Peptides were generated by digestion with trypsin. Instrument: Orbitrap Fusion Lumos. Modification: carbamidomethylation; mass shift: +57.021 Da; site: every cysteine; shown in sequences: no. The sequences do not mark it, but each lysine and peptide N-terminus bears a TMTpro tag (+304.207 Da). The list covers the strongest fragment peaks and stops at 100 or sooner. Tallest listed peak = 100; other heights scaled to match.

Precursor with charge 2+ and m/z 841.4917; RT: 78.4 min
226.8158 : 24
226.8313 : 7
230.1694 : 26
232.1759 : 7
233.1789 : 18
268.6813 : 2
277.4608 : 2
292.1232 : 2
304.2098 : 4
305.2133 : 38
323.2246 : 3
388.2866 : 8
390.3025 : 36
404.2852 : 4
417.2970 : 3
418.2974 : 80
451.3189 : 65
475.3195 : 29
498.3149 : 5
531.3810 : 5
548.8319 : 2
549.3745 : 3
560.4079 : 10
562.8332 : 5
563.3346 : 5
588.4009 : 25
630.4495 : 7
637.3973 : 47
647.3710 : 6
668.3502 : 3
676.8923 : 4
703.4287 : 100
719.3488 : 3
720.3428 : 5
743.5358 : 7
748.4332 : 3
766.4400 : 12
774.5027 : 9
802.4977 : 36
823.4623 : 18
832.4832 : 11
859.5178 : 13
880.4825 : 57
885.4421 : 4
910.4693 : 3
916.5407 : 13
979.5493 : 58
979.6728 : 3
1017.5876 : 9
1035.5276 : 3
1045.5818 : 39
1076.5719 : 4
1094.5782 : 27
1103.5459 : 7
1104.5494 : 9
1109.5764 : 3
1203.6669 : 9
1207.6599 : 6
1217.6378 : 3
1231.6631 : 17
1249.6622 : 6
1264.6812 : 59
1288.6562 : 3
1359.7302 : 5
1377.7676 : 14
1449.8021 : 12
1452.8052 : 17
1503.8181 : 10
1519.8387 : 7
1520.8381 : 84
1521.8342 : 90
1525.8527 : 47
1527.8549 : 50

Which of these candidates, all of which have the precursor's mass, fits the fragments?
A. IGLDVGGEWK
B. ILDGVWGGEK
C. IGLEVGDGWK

IGLDVGGEWK, candidate A. How many b and y ions match? 18 for A, 10 for B and 10 for C.

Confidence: 99%
Fragment matches:
ion	m/z
intact tag	305.21
a1	390.30
b1	418.30
y1	451.32
b2	475.32
a3	560.41
b3	588.40
y2	637.40
b4	703.43
y3-H2O	748.43
y3	766.44
a5	774.50
b5	802.50
y4	823.46
prec-H2O²⁺	832.48
b6	859.52
y5	880.48
b7	916.54
y6	979.55
a8	1017.59
b8	1045.58
y7-H2O	1076.57
y7	1094.58
a9	1203.67
y8	1207.66
b9	1231.66
y9	1264.68